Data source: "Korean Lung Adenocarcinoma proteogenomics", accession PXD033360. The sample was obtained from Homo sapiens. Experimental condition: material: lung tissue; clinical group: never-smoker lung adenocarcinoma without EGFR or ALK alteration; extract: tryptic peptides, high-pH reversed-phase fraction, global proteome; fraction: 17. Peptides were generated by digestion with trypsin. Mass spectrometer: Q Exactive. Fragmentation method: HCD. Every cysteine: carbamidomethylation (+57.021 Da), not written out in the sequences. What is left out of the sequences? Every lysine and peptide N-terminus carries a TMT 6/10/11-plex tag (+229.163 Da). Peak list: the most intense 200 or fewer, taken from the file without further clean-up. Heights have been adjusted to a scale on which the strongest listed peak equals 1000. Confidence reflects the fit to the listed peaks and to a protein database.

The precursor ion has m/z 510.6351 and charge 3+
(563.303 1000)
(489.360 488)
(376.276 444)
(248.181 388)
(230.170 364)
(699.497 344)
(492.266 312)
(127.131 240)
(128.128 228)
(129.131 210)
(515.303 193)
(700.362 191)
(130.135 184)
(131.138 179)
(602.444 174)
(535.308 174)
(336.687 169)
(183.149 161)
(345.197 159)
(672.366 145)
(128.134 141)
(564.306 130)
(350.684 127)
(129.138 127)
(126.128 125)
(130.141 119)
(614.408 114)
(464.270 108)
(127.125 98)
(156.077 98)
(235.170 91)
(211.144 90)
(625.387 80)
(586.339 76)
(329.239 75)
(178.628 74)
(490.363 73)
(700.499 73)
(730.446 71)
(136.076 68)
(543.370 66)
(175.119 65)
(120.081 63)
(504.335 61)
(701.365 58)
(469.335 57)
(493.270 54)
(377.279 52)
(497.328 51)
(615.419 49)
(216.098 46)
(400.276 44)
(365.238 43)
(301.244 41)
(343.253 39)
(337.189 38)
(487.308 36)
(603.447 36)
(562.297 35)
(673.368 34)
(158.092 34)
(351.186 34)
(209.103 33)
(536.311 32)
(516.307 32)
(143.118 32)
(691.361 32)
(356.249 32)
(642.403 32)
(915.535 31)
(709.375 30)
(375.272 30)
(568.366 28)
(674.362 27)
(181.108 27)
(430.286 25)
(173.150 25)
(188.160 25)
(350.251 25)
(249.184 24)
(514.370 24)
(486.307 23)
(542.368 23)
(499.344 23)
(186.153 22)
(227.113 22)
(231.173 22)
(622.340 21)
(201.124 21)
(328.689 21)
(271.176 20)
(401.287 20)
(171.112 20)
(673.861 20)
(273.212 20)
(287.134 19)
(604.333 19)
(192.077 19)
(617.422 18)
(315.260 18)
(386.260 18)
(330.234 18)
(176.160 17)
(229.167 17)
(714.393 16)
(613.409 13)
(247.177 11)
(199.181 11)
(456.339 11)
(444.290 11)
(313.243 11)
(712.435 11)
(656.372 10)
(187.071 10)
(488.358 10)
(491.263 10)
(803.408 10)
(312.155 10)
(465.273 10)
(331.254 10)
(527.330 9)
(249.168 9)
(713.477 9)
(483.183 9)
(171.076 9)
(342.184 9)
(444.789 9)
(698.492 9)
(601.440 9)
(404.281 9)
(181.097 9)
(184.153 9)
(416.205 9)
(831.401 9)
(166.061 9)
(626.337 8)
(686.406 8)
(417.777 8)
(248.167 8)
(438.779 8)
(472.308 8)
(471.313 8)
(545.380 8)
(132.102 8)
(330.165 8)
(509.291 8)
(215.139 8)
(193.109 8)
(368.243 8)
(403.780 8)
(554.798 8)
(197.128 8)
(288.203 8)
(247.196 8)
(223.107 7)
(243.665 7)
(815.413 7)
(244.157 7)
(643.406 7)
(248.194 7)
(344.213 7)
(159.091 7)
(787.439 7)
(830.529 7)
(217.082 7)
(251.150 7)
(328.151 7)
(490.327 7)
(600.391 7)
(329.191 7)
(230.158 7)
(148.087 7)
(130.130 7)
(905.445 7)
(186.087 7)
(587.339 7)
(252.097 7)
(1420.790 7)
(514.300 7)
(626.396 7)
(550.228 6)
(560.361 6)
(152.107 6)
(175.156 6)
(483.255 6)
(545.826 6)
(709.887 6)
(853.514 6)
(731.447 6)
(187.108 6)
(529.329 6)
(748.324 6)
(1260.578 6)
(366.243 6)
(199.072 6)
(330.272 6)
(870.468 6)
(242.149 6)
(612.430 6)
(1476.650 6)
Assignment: DFAHMPLLK 99%
Elemental formula: C66[13C]8H118N14[15N]2O16S
Theoretical neutral mass: 1528.8842 Da
Precursor error: -0.4 ppm
Bonds covered: 8 of 8
Protein's organism: Homo sapiens
Interpreted peaks: y1 +K 376.276; y2 +L 489.360; y3 +L 602.444; y4 +P 699.497; y4^2 350.251; b1 +D 345.197; b2 +F 492.266; b3 +A 563.303; b4 +H 700.362; b4^2 350.684; b5 +M 831.401; b5^2 416.205; a2 464.270; a3 535.308; a4 672.366; a5 803.408; int. AH-CO 181.108; int. PL-CO 183.149; int. AH 209.103; int. PL 211.144; int. MPL 342.184; F immonium 120.081; tag ion 230.170; tag reporter 126.128; tag reporter 127.125; tag reporter 127.131; tag reporter 128.128; tag reporter 128.134; tag reporter 129.131; tag reporter 129.138; tag reporter 130.130; tag reporter 130.135; tag reporter 130.141; tag reporter 131.138; int. PL-CO M+1 184.153; tag ion M+1 231.173; b4^2 M+1 351.186; y1 M+1 377.279; a2 M+1 465.273; y2 M+1 490.363; b2 M+1 493.270; a3 M+1 536.311; b3 M+1 564.306; y3 M+1 603.447; a4 M+1 673.368; y4 M+1 700.499; b4 M+1 701.365